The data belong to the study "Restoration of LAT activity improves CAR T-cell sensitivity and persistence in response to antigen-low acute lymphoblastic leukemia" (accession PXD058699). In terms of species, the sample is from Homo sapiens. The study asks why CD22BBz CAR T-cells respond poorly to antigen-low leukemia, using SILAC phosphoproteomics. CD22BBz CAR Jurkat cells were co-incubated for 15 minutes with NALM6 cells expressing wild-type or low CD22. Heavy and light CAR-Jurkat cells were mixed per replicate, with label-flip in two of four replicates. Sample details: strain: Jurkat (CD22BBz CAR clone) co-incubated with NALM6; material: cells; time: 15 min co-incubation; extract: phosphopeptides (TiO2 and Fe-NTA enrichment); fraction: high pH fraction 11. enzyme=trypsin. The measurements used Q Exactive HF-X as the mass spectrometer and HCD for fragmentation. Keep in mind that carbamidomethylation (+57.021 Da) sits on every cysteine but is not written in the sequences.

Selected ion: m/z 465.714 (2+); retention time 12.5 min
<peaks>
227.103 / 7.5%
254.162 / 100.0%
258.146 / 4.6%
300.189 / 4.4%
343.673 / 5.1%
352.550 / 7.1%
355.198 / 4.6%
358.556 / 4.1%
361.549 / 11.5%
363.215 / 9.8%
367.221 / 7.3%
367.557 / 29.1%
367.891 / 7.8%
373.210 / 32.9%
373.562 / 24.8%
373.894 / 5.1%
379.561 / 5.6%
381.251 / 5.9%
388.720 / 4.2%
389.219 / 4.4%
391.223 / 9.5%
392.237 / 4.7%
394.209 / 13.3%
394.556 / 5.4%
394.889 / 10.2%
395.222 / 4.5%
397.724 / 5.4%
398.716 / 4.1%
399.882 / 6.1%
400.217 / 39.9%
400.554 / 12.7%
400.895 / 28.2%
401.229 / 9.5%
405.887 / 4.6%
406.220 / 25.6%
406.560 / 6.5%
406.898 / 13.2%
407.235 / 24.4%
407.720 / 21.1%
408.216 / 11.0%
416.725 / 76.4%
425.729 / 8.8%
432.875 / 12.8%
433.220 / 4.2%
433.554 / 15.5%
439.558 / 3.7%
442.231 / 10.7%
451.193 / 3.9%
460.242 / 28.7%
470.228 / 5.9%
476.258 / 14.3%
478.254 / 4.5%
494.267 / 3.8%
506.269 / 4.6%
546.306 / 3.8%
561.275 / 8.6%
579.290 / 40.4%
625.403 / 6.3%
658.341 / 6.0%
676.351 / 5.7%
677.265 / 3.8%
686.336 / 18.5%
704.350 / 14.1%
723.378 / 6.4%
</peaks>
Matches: {"RPHS[+79.9663]PEK": "99%"}
Modifications: phosphorylation on S4; Matched intensity: 40%; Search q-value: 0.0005; From protein: Nuclear cap-binding protein subunit 3 (NCBP3, Q53F19); Protein positions: 497-503; Taxon: Homo sapiens; Order not fixed by the main ion series: R1-P2, P5-K7
Fragment assignments:
373.210: y3
677.265: y5
254.162: b2
391.223: b3
258.146: y2-H2O
355.198: y3-H2O
442.231: y4-H3PO4
579.290: y5-H3PO4
676.351: y6-H3PO4
460.242: b4-H3PO4
686.336: b6-H3PO4
343.673: b6-H3PO4 2+
416.725: p-H3PO4 2+